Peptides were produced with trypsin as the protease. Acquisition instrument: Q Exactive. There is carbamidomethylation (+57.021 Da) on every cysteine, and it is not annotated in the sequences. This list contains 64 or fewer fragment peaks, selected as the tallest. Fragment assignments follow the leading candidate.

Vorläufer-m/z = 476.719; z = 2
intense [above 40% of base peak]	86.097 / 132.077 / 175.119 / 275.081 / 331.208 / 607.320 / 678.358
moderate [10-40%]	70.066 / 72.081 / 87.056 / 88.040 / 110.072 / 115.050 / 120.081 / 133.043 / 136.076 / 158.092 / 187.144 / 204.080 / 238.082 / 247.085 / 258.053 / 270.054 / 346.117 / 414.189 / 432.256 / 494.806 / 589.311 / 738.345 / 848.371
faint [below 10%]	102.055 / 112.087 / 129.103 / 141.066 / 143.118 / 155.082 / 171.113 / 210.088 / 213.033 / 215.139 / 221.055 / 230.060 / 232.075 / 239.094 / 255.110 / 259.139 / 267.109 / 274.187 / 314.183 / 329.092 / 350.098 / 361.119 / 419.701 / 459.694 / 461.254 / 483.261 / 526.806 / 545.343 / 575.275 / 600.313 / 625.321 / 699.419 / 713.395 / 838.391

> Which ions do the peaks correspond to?
72.081 (immonium V) | 87.056 (a1) | 102.055 (immonium E) | 112.087 (immonium R-NH3) | 120.081 (immonium F) | 133.043 (immonium C(cam)) | 158.092 (y1-NH3) | 175.119 (y1) | 204.080 (int. CA-CO) | 232.075 (int. CA) | 247.085 (a2) | 258.053 (b2-NH3) | 274.187 (y2) | 275.081 (b2) | 314.183 (y3-NH3) | 329.092 (b3-NH3) | 331.208 (y3) | 346.117 (b3) | 361.119 (int. CAE) | 419.701 (y7^2) | 461.254 (y4-NH3) | 589.311 (y5-H2O) | 607.320 (y5) | 678.358 (y6) | 838.391 (y7)

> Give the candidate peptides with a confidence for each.
NCAEFGVR, 0.99

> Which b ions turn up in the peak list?
b2 and b3.

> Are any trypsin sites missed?
None present.